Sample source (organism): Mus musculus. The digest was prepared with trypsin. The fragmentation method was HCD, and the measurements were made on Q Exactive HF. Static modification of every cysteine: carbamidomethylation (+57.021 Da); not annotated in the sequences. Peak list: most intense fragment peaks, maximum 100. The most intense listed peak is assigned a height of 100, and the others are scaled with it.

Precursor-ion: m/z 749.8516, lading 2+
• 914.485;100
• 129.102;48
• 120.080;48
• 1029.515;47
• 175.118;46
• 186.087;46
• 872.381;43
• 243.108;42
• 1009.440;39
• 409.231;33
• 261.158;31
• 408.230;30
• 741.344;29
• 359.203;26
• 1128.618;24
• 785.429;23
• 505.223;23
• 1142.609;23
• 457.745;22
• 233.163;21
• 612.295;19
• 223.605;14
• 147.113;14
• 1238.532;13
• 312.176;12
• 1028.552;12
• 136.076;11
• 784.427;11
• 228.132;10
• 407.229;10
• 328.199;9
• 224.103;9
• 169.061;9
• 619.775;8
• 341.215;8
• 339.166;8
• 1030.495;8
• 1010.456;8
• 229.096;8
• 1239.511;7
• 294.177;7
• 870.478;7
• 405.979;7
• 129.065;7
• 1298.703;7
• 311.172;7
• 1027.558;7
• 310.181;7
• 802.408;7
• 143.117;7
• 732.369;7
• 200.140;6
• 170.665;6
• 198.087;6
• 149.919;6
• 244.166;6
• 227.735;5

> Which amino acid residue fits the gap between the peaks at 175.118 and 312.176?
Gap: 137.058 | Match: histidine (H) | Residue mass: 137.059

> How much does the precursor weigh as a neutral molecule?
1497.689 Da, where the mass equals 2 times (m/z − 1.00728).

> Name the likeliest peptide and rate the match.
FLTQHMEWNHR
How sure: 99%

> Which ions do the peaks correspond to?
120.08 -> immonium F; 175.12 -> y_1; 233.16 -> a_2; 261.16 -> b_2; 312.18 -> y_2; 505.22 -> y_7^2+; 612.30 -> y_4; 619.78 -> y_9^2+; 741.34 -> y_5; 872.38 -> y_6; 1009.44 -> y_7; 1238.53 -> y_9

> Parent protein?
Histone-lysine N-methyltransferase PRDM9 (Prdm9, Q96EQ9), residues 402 to 412.

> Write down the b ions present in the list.
b2.

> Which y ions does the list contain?
y1, y2, y4, y5, y6, y7 and y9.